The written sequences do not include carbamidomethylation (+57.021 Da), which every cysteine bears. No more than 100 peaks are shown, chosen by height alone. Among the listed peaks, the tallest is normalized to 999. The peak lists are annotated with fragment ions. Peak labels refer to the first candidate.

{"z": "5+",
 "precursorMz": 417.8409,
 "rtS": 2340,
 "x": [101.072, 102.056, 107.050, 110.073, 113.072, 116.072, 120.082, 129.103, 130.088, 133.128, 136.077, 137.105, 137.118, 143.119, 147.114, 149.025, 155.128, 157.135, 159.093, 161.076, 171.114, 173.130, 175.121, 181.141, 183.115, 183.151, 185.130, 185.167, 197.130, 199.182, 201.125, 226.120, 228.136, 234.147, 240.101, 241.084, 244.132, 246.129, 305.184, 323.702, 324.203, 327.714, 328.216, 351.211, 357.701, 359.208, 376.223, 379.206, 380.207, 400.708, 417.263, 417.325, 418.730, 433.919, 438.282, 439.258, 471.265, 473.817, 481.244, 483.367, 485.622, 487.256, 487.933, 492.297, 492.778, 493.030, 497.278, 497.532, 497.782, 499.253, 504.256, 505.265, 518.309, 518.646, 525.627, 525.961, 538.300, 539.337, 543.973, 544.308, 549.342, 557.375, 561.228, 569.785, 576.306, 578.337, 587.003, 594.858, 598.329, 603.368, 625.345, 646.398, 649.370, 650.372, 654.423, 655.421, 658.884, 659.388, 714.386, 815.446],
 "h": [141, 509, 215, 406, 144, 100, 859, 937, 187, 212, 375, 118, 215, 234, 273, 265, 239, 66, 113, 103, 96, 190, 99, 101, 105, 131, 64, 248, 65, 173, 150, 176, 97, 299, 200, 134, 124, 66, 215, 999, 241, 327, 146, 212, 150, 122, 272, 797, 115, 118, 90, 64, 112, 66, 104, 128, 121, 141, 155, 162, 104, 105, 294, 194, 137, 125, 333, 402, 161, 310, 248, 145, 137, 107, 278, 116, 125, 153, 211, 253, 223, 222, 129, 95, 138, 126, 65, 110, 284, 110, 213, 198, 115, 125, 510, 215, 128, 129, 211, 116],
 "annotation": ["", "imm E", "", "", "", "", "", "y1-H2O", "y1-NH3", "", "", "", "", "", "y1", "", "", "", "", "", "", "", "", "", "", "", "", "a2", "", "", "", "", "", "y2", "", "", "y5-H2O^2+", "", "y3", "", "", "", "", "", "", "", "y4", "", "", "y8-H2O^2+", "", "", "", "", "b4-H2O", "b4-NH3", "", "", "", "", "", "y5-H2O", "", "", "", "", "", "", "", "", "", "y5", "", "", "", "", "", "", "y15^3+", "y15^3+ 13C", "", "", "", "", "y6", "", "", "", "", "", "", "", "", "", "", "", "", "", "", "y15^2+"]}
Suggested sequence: VLDKPSRLTEKELAEAASK, probability 90%
PTMs: none; Molecular formula: C90H157N25O31; Mass error: +9.8 ppm; Backbone bonds with an ion: 7 of 18; Source protein: Periphilin-1 (PPHLN1, Q8NEY8); Location: 217-235

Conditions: The specimen is from Homo sapiens. Experimental condition: extract: whole proteome; method: triplex SILAC (light/medium/heavy), basic reversed-phase fractionation, Q Exactive; silac mix: light lenalidomide 1 uM, medium lenalidomide 10 uM, heavy DMSO; fraction: 01. The sample was digested using trypsin. Precursor fragmentation: HCD.